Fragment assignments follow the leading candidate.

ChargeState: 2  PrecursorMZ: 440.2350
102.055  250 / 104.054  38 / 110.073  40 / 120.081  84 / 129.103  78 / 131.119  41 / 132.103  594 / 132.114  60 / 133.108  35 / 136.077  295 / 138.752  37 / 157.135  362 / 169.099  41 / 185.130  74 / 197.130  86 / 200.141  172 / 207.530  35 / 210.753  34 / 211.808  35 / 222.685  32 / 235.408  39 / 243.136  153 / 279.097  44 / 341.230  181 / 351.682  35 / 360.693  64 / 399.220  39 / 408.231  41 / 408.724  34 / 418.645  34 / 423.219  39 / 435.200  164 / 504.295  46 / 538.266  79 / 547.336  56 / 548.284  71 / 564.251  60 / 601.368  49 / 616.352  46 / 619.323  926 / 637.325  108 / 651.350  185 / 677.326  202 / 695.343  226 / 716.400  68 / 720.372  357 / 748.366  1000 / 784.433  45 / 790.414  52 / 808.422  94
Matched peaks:
132.103  y1 +L
695.343  y5
808.422  y6 +L
185.130  b2 +AL
341.230  b3 +R
504.295  b4 +Y
619.323  b5 +D
748.366  b6 +E
243.136  y2-H2O
677.326  y5-H2O
790.414  y6-H2O
157.135  a2
720.372  a6
279.097  int(YD)
435.200  int(RYD)
548.284  int(LRYD)
102.055  immonium E
136.077  immonium Y
133.108  y1 iso1
Top candidate: ALRYDEL
Match confidence: very strong
Also possible: none in contention
Elemental formula: C39H62N10O13
Calculated mass: 878.4498 Da
Error: +6.4 ppm
Share of listed intensity explained: 74%
From protein: Uncharacterized protein (SAMN02745219_01085, A0A1M6E0V1)
Observed mass: 878.455 Da
Stretches of unproven order: none

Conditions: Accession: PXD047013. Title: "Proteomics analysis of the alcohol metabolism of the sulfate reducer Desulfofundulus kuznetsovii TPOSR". The sample is from Desulfofundulus sp. TPOSR. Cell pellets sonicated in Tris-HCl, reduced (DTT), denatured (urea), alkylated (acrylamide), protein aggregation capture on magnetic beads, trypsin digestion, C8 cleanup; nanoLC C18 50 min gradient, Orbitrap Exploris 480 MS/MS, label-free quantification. Sample conditions: strain: TPOSR (DSM 110707); genome: GCF_011393055.1; material: cells; treatment: methanol (20 mM) as electron donor; time: mid-exponential phase. enzyme=trypsin. Mass spectrometer Orbitrap Exploris 480, fragmentation HCD.